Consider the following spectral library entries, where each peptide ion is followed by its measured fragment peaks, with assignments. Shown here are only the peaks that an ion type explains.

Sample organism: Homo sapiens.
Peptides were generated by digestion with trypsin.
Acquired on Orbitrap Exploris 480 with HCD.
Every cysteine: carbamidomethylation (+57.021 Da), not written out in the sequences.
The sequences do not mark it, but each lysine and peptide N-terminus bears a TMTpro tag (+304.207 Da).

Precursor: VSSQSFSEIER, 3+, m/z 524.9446
120.081/1.00 imm F
633.320/0.70 y5
404.283/0.59 b1
175.119/0.46 y1
491.315/0.42 b2
867.420/0.29 y7
417.246/0.25 y3
473.304/0.25 b2-H2O
780.388/0.24 y6
305.214/0.24 intact tag
207.113/0.23 internal SF-CO
560.336/0.21 b3-H2O
578.346/0.20 b3
376.288/0.17 a1
546.288/0.16 y4
775.428/0.11 b5-H2O
706.406/0.11 b4
217.082/0.11 internal SE
287.135/0.10 y2-NH3
304.161/0.10 y2
550.352/0.08 a3
235.108/0.08 internal SF
199.071/0.07 internal SE-H2O
400.219/0.07 y3-NH3
793.437/0.07 b5
158.092/0.07 y1-NH3
198.087/0.07 internal SQ-H2O
215.139/0.06 internal EI-CO
243.134/0.06 internal EI
189.087/0.06 internal SE-CO
112.087/0.05 imm R-NH3
216.098/0.05 internal SQ
978.449/0.05 y8-NH3
849.410/0.04 y7-H2O
678.411/0.04 a4
615.308/0.04 y5-H2O
528.276/0.04 y4-H2O
Match confidence: 99%

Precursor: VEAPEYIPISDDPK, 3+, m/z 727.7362
136.076/1.00 imm Y
451.320/0.98 y1
305.214/0.58 intact tag
548.372/0.51 y2
830.458/0.43 b5
604.363/0.40 b3
701.416/0.31 b4
993.523/0.20 b6
533.325/0.15 b2
404.283/0.14 b1
663.398/0.11 y3
427.182/0.10 internal EAPE
865.452/0.09 y5
376.288/0.08 a1
Match confidence: 99%

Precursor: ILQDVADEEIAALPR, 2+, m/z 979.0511
898.499/1.00 y8
418.299/0.96 b1
1183.632/0.71 y11
390.304/0.60 a1
305.214/0.57 intact tag
774.468/0.46 b4
272.172/0.42 y2
255.145/0.42 y2-NH3
1540.805/0.36 y14 iso1
1539.802/0.34 y14
640.414/0.33 y6
531.382/0.28 b2
769.457/0.24 y7
1298.659/0.22 y12
175.119/0.22 y1
1084.565/0.19 y10
873.537/0.19 b5
1317.689/0.16 b9
1426.717/0.16 y13
527.330/0.15 y5
244.093/0.14 internal QD
659.442/0.14 b3
944.575/0.13 b6
385.256/0.12 y3
456.293/0.12 y4
1059.599/0.12 b7
1013.531/0.12 y9
1409.697/0.12 y13-NH3
357.177/0.09 internal LQD
245.077/0.08 internal DE
374.119/0.08 internal DEE
112.087/0.08 imm R-NH3
158.092/0.07 y1-NH3
259.093/0.07 internal EE
185.128/0.07 internal IA
445.157/0.06 internal ADEE
1188.645/0.06 b8
880.488/0.06 y8-H2O
368.229/0.06 y3-NH3
256.166/0.05 internal IAA
1281.636/0.05 y12-NH3
242.150/0.05 internal LQ
Match confidence: 99%

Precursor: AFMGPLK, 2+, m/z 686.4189
451.320/1.00 y1
376.251/0.80 b1
305.214/0.76 intact tag
523.320/0.54 b2
718.478/0.50 y4
654.361/0.39 b3
711.382/0.37 b4
661.457/0.30 y3
348.257/0.29 a1
120.081/0.29 imm F
849.519/0.20 y5
495.325/0.16 a2
996.588/0.15 y6
626.365/0.13 a3
893.521/0.11 a6
921.512/0.07 b6
Match confidence: 98%

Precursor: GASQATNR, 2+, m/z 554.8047
175.119/1.00 y1
648.363/0.35 b4
272.135/0.29 y2-NH3
158.092/0.25 y1-NH3
112.087/0.25 imm R-NH3
433.273/0.23 b2
520.304/0.18 b3
719.400/0.18 b5
289.162/0.16 y2
362.235/0.12 b1
390.209/0.12 y3
461.246/0.11 y4
502.294/0.10 b3-H2O
287.135/0.10 internal ASQ
589.305/0.10 y5
373.183/0.08 y3-NH3
545.799/0.07 prec-H2O++
747.374/0.06 y7
802.440/0.06 b6-H2O
676.337/0.06 y6
630.352/0.06 b4-H2O
620.368/0.06 a4
691.406/0.06 a5
Match confidence: 99%